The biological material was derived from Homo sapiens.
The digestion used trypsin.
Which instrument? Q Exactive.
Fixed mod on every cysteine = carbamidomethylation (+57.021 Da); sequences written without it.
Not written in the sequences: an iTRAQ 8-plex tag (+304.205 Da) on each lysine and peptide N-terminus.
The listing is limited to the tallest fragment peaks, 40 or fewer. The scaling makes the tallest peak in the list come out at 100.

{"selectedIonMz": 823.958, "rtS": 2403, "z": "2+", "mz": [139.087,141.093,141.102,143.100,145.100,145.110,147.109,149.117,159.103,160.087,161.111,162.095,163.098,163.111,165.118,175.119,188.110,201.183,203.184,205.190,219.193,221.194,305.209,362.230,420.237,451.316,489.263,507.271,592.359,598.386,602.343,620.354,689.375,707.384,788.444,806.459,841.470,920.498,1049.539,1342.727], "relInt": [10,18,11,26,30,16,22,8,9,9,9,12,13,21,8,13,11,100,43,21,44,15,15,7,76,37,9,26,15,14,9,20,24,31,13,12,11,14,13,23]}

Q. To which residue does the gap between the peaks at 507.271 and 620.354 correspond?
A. The step is 113.083; leucine or isoleucine (L/I) has residue mass 113.084 and matches it.

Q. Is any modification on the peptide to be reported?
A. No, none.

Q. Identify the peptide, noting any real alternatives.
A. DSLSVNEFK (99%)

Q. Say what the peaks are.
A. 451.32 [y_1], 598.39 [y_2], 841.47 [y_4], 420.24 [b_1], 507.27 [b_2], 620.35 [b_3], 707.38 [b_4], 806.46 [b_5], 920.50 [b_6], 1049.54 [b_7], 489.26 [b_2-H2O], 602.34 [b_3-H2O], 689.38 [b_4-H2O], 788.44 [b_5-H2O], 592.36 [a_3], 305.21 [tag ion]

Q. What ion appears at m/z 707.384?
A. m/z 707.384 is due to b_4, that is, the first 4 residues (DSLS), charge 1+.

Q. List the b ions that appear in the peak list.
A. b1, b2, b3, b4, b5, b6 and b7.